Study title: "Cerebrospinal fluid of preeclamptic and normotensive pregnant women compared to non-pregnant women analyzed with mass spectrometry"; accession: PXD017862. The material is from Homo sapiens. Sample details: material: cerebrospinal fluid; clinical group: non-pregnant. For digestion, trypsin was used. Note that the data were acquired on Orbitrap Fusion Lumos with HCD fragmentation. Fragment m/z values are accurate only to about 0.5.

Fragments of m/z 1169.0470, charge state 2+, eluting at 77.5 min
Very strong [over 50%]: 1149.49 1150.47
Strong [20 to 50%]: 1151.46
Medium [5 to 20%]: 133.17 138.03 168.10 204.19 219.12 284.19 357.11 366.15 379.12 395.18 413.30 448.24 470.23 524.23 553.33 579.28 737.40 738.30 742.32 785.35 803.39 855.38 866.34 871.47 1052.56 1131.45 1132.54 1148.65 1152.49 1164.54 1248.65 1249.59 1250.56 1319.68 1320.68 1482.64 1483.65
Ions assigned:
mz,ion
448.24,y4
579.28,y5
737.40,y7
866.34,y8
1052.56,y9
1149.49,y10
1248.65,y11
1319.68,y12
1482.64,y13
219.12,b2
379.12,b3
742.32,b6
855.38,b7
1131.45,y10-H2O
1132.54,y10-NH3
738.30,y7 M+1
1150.47,y10 M+1
1249.59,y11 M+1
1320.68,y12 M+1
1483.65,y13 M+1
Putative IDs:
* AFC(cam)SFQ(deam)IYAVPWQ(deam)GTMTLSK, 0.95
Calculated monoisotopic mass: 2336.0857 Da; Matched intensity: 65%; Cleavages seen: 12 of 19; Taxon: Homo sapiens